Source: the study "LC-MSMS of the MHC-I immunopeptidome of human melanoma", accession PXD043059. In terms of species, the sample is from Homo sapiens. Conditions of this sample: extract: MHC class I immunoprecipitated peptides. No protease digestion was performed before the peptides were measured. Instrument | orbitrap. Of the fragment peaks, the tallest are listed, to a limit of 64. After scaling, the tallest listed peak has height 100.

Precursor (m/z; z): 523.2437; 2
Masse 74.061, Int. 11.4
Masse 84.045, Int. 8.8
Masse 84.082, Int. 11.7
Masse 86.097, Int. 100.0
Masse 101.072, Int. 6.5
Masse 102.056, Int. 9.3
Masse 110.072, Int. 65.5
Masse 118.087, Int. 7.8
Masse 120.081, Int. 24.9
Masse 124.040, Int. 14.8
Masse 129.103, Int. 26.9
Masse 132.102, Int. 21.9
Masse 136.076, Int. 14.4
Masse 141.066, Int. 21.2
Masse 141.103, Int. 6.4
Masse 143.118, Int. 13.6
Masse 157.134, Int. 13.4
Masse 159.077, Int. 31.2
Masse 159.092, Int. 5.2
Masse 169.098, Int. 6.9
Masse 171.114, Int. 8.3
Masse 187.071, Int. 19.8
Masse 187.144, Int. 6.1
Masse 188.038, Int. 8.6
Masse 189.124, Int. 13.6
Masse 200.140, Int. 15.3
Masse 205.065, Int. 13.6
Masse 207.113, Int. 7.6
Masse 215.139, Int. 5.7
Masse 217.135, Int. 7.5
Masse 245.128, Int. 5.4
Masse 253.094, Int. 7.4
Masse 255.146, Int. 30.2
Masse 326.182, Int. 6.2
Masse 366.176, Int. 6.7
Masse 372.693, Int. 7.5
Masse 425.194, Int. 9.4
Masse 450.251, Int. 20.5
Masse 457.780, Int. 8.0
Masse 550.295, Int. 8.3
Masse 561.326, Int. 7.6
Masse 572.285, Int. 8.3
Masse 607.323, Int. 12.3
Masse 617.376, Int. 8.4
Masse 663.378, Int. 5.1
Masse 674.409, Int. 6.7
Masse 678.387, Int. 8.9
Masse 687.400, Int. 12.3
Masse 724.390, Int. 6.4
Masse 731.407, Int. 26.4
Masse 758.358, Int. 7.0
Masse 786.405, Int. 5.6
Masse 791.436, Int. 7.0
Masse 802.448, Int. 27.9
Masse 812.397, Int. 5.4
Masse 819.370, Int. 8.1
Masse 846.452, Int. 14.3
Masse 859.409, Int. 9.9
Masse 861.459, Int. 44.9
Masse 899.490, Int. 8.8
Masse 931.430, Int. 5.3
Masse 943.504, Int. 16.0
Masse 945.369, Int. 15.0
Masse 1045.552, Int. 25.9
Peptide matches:
  GETWHVM[Oxidation]GI | very high
Molecular formula: C46H68N12O14S
Monoisotopic mass: 1044.4699 Da
Precursor error: +2.8 ppm
Matched intensity: 35%
Bonds covered: 5 of 8
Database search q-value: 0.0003
Protein's organism: Homo sapiens
Residues whose order the peaks leave open: G1-E2, H5-M7
Fragment matches: 86.097 imm(L/I), 110.072 imm(H), 159.077 a2, 132.102 y1, 187.071 b2, 189.124 y2, 74.061 imm(T), 859.409 y7, 425.194 internal TWH, 102.056 imm(E), 84.045 imm(E-18), 572.285 y5, 171.114 y2-18, 758.358 y6, 159.092 imm(W)